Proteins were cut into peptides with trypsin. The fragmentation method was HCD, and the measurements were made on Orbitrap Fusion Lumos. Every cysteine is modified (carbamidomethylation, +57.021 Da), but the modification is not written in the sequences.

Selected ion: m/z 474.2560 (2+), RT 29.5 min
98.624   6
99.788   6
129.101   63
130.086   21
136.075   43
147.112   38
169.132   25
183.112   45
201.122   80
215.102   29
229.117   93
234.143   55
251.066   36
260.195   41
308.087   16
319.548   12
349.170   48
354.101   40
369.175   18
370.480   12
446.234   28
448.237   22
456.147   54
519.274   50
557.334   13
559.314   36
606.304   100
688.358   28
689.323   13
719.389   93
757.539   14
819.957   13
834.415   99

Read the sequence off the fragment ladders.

Precursor at m/z 474.2560 and 2+, hence neutral mass 946.497 Da.

Starting from water plus a proton (19.018), the y series reads from the C-terminus:
y1 147.112: +128.094 = K
y2 234.143: +87.031 = S
y3 349.170: +115.027 = D
y4 448.237: +99.067 = V
y5 519.274: +71.037 = A
y6 606.304: +87.030 = S
y7 719.389: +113.085 = L/I
y8 834.415: +115.026 = D
From the final y ion to the full peptide (MH+): 113.09 = L/I

Match = IDLSAVDSK, mass (calc.) = 946.497 Da. The mass differences alone cannot distinguish L from I.

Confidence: 0.99
Assignments:
y1-18: 129.101
y1-17: 130.086
y1: 147.112
a2: 201.122
VD internal: 215.102
b2: 229.117
y2: 234.143
y3: 349.170
y4: 448.237
y5: 519.274
y6: 606.304
y7: 719.389
y8: 834.415